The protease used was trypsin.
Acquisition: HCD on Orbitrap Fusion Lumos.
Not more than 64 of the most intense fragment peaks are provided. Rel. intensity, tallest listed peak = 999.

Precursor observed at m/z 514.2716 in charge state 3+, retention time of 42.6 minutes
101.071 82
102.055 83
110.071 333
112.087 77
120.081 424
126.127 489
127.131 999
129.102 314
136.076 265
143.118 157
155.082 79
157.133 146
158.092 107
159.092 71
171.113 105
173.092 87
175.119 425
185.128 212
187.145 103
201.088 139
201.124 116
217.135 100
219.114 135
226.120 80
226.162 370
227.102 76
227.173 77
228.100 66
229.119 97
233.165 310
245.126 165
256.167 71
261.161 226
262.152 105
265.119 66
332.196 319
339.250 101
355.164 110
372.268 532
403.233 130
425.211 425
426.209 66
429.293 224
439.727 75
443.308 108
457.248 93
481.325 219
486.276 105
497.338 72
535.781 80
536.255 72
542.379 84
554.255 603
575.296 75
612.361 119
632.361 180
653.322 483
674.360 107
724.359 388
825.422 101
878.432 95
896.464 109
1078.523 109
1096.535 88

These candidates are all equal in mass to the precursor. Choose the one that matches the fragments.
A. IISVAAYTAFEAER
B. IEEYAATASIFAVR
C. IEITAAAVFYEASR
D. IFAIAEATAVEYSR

Best fit: D
Count the b and y ions that match: 2 for A, 1 for B, 2 for C and 11 for D.

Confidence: 99%
Fragment annotation:
- E immonium, 102.06
- R-NH3 immonium, 112.09
- F immonium, 120.08
- Y immonium, 136.08
- int AV-CO, 143.12
- int AT-H2O, 155.08
- int AI-CO, 157.13
- y1-NH3, 158.09
- int AV, 171.11
- int AT, 173.09
- y1, 175.12
- int AI, 185.13
- int AE, 201.09
- int VE-CO, 201.12
- int FA, 219.11
- int VE, 229.12
- a2, 233.17
- y2-NH3, 245.13
- int AIA, 256.17
- b2, 261.16
- y2, 262.15
- b3, 332.20
- int FAIA, 403.23
- y3, 425.21
- y8-H2O^2+, 439.73
- y4-H2O, 536.26
- y4, 554.26
- y5, 653.32
- y6, 724.36
- y7, 825.42
- y8-H2O, 878.43
- y8, 896.46
- y10-H2O, 1078.52
- y10, 1096.54